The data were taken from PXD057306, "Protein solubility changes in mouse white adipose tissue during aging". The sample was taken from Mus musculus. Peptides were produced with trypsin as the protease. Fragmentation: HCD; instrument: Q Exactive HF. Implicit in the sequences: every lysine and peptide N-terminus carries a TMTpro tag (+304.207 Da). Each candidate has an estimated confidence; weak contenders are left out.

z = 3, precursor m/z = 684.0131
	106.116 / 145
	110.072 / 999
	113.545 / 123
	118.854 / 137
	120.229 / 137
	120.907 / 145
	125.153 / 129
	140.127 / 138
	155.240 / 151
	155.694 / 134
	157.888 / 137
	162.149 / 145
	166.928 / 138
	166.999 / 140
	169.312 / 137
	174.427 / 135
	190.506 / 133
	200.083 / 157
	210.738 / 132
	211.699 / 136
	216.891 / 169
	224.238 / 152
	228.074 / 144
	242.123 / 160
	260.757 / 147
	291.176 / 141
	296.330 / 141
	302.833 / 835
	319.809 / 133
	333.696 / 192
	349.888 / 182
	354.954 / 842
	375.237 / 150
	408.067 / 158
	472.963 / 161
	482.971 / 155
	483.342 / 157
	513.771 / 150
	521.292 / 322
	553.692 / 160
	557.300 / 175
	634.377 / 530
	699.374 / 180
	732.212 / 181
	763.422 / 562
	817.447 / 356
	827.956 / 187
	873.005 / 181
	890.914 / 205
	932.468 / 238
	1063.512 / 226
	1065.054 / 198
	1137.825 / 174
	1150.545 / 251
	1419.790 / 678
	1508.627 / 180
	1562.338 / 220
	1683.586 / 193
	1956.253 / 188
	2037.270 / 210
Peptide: SELEHSMDLEEALSR (0.99)
Modifications: only the fixed ones
Molecular formula: C79[13C]7H141N21[15N]2O32S
Mass error: +8.1 ppm
Bonds covered: 8 of 14
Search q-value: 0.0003
Taxon: Mus musculus
Neutral mass: 2049.017 Da
Identified fragments:
375.237 → y3
817.447 → y7
932.468 → y8
1063.512 → y9
1150.545 → y10
521.292 → b2
634.377 → b3
763.422 → b4
557.300 → y5-H2O
110.072 → Imm-H